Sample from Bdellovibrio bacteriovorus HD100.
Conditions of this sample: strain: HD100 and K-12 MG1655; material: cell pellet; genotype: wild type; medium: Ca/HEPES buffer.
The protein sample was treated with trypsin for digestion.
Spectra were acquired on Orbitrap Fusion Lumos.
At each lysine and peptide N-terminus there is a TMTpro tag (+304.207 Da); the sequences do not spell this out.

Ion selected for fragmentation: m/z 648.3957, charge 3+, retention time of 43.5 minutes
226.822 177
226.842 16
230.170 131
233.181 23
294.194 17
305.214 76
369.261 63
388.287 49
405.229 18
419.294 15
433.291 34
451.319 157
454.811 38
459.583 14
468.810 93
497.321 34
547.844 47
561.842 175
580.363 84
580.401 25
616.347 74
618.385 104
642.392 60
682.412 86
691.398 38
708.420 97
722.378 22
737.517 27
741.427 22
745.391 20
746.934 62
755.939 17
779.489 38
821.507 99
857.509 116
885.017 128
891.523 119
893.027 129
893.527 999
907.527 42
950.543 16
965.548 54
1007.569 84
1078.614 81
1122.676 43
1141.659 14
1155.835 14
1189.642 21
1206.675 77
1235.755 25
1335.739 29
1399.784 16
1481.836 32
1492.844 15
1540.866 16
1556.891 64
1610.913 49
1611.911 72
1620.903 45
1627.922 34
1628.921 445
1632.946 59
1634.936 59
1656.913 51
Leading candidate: NAEKALQEK, firm, 98%
Chemical formula: C67[13C]21H150N16[15N]6O25; Monoisotopic mass: 1942.1669 Da; Precursor mass error: -0.8 ppm; Bonds covered: 4 of 8; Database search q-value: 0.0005; From protein: Protein containing CheY-like receiver (Bd2469, Q6MKD1); Species: Bdellovibrio bacteriovorus; Stretches of unproven order: N1-A5
Fragment matches: 305.21 [cleaved tag], 451.32 [y1], 561.84 [b5²⁺], 580.36 [y2], 618.39 [b6²⁺], 642.39 [precursor-H2O³⁺], 682.41 [b7²⁺], 691.40 [y3-NH3], 708.42 [y3], 746.93 [b8²⁺], 821.51 [y4], 1122.68 [b5], 1235.76 [b6]